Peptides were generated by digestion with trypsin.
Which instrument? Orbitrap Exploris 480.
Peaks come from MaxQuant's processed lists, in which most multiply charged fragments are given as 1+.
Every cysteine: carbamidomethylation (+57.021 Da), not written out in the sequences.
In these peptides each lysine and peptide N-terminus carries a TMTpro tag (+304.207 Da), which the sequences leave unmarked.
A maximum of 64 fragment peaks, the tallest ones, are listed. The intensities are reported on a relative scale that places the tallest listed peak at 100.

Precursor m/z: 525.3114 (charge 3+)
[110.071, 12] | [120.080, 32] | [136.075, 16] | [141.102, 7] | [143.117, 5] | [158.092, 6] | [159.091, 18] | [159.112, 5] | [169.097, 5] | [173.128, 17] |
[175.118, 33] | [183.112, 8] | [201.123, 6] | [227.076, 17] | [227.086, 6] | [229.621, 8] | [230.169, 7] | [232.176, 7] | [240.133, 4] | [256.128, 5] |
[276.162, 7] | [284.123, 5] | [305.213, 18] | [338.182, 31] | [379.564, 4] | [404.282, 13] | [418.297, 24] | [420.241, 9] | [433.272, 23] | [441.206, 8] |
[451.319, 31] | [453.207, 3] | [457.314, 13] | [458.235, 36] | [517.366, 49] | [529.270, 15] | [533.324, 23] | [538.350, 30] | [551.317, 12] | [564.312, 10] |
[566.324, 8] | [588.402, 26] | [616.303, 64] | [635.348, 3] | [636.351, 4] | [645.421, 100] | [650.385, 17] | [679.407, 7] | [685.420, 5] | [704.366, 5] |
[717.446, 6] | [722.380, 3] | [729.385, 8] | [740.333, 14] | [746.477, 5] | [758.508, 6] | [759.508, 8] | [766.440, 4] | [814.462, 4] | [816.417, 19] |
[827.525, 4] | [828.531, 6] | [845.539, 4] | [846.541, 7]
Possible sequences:
- LVAGLSLSAPADR	99%
Calculated monoisotopic mass: 1572.9160 Da
Precursor error: -2.3 ppm
Intensity explained: 52%
Bonds covered: 10 of 12
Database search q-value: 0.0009
Measured neutral mass: 1572.912 Da
Peak assignments: 645.421 b4, 616.303 y6, 517.366 b2, 458.235 y4, 175.118 y1, 588.402 b3, 418.297 b1, 816.417 y8, 305.213 tag ion, 173.128 int LS-CO, 529.270 y5, 441.206 y4-NH3, 729.385 y7, 183.112 int LS-H2O, 229.621 y4(2+), 141.102 int AP-CO, 758.508 b5, 201.123 int LS, 158.092 y1-NH3, 169.097 int AP, 256.128 int SAP, 284.123 int PAD, 240.133 int APA, 845.539 b6, 827.525 b6-H2O